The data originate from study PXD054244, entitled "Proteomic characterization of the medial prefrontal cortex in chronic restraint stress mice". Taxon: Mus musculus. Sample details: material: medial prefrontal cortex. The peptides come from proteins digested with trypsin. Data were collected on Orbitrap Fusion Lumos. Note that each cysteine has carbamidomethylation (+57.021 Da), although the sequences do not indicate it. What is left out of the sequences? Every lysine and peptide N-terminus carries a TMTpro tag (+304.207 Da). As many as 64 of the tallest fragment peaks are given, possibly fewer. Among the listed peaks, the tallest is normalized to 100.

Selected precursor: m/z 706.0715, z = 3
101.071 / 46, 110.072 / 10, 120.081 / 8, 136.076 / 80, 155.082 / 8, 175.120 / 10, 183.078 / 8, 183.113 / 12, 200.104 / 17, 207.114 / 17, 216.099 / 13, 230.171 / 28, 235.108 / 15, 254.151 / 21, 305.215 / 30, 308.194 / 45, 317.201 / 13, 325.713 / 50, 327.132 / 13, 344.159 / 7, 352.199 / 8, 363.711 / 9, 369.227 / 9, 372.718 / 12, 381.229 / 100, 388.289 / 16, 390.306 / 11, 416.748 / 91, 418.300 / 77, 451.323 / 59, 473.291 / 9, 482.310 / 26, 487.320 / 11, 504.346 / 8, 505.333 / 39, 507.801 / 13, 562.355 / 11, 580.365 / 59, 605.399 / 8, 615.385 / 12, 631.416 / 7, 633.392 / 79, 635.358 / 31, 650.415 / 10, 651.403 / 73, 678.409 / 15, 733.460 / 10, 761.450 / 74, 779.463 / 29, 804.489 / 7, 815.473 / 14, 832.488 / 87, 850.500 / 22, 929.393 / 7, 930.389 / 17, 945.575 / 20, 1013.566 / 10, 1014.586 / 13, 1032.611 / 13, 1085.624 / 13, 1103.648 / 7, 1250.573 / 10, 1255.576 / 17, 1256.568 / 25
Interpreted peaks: 451.323 is y1 | 580.365 is y2 | 651.403 is y3 | 779.463 is y4 | 850.500 is y5 | 1013.566 is y6 | 418.300 is b1 | 505.333 is b2 | 633.392 is b3 | 761.450 is b4 | 832.488 is b5 | 945.575 is b6 | 1032.611 is b7 | 1103.648 is b8 | 562.355 is y2-H2O | 317.201 is y3-H2O^2 | 381.229 is y4-H2O^2 | 416.748 is y5-H2O^2 | 487.320 is b2-H2O | 615.385 is b3-H2O | 1014.586 is b7-H2O | 1085.624 is b8-H2O | 390.306 is a1 | 605.399 is a3 | 733.460 is a4 | 804.489 is a5 | 200.104 is int QA | 207.114 is int AY-CO | 216.099 is int SQ | 235.108 is int AY | 344.159 is int SQQ | 101.071 is immonium Q | 136.076 is immonium Y | 305.215 is whole tag
Sequence: ISQQALSAYAQAEK 99%
Molecular formula: C81[13C]14H156N20[15N]4O29
Mass error: +5.0 ppm
Explained intensity: 71%
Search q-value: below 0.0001
From protein: Tetratricopeptide repeat protein 5 (Ttc5, Q99LG4)
Location: 202-215
Order not fixed by the main ion series: none